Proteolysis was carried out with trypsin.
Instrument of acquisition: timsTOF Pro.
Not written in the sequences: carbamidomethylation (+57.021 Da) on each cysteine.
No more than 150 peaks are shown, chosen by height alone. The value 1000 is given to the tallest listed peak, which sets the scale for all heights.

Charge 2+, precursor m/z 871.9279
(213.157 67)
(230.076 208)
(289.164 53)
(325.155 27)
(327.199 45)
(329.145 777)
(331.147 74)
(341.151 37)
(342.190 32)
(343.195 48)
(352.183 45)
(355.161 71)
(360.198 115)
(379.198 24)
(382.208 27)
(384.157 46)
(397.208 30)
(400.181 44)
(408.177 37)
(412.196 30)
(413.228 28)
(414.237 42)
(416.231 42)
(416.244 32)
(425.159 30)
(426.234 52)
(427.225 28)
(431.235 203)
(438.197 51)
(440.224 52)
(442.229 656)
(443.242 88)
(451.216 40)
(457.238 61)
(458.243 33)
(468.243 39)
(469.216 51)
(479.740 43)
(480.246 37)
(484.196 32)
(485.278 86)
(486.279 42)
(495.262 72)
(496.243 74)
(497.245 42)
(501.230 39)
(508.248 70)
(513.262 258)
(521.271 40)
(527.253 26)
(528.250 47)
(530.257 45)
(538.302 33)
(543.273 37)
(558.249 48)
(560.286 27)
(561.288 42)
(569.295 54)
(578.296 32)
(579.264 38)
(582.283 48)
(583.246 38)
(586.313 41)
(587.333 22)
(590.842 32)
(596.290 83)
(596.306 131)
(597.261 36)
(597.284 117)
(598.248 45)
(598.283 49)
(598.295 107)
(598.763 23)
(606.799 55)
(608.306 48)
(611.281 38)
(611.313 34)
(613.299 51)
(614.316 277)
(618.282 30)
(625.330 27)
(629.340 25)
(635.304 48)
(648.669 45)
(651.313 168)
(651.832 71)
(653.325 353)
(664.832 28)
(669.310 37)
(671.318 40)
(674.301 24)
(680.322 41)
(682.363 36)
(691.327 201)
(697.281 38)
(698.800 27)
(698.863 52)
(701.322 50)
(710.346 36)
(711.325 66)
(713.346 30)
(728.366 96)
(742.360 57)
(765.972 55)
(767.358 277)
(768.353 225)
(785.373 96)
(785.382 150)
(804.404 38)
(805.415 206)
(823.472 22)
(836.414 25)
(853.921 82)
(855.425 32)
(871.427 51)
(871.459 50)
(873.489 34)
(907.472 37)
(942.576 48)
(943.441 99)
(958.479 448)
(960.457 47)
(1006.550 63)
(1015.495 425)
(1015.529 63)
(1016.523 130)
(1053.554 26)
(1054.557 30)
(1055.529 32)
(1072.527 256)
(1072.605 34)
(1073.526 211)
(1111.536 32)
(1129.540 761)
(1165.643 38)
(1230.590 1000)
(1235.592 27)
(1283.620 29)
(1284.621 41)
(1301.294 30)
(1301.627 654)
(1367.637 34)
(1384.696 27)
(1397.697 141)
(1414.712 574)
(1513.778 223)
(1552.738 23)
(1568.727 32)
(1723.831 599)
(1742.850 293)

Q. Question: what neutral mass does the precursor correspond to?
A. 1741.841 Da, the result of (m/z minus 1.00728) times 2.

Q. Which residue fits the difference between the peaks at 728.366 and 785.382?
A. A gap of 57.016 fits glycine (G), residue mass 57.021.

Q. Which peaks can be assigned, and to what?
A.
* 1230.590 = y13
* 329.145 = b3
* 1129.540 = y12
* 442.229 = b4
* 1301.627 = y14
* 1414.712 = y15
* 958.479 = y9
* 1015.495 = y10
* 653.325 = b7-18
* 1742.850 = p
* 614.316 = b6
* 767.358 = b9-18
* 513.262 = b5
* 1072.527 = y11
* 1513.778 = y16
* 1073.526 = y11 iso1
* 230.076 = b2
* 805.415 = y17-18^2
* 431.235 = y4
* 691.327 = y6
* 651.313 = y14^2
* 785.382 = b9
* 1397.697 = y15-17
* 596.306 = b6-18
* 597.284 = b6-17
* 360.198 = y3
* 728.366 = b8
* 496.243 = b5-17
* 495.262 = b5-18
* 508.248 = y10^2
* 213.157 = int(VI)
* 711.325 = b8-17
* 606.799 = y13-18^2
* 289.164 = y2
* 698.863 = y15-18^2
* 598.283 = b6-17 iso1
* 343.195 = int(IATG)
* 528.250 = y11-17^2
* 479.740 = y9^2
* 414.237 = a4
* 497.245 = b5-17 iso1
* 1284.621 = y14-17
* 804.404 = y7
* 480.246 = y9^2 iso1
* 710.346 = b8-18
* 342.190 = y3-18
* 1111.536 = y12-18
* 1568.727 = b17
* 1283.620 = y14-18
* 413.228 = y4-18
* 560.286 = y5
* 674.301 = y6-17

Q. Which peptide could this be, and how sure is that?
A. DNVIATGGGPGLMEAANR
Probability correct: 0.99